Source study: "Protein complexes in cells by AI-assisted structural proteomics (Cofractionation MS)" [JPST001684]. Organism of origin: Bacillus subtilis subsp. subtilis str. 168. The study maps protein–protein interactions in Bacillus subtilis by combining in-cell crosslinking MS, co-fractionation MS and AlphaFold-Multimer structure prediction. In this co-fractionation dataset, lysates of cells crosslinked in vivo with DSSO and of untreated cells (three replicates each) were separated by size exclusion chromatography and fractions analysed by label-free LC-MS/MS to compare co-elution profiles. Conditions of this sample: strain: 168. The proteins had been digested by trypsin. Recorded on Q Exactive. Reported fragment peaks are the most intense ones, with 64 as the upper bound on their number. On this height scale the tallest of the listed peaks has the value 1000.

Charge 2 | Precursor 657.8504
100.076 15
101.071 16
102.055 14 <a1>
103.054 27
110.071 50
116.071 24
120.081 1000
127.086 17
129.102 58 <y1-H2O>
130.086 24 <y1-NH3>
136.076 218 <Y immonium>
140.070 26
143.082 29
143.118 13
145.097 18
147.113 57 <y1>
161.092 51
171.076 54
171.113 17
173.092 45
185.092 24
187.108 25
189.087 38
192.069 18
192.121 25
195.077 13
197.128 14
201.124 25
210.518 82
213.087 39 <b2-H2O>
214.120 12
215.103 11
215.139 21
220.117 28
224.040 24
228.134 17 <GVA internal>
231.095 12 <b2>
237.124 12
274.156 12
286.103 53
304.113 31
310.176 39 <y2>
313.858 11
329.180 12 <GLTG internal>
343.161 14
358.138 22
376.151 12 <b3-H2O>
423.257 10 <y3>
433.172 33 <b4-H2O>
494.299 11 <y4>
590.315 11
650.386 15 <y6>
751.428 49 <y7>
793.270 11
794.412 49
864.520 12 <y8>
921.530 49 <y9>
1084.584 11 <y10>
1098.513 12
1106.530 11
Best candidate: ETYGLTGVAIYK 0.99
PTMs: none | Share of listed intensity explained: 26% | Backbone bonds with an ion: 9 of 11 | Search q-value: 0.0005 | Protein match: Putative rRNA methyltransferase YlbH (ylbH, O34331) | Location: 170-181 | Neutral mass: 1313.686 Da | Order taken from the database: E1-T2, G7-V8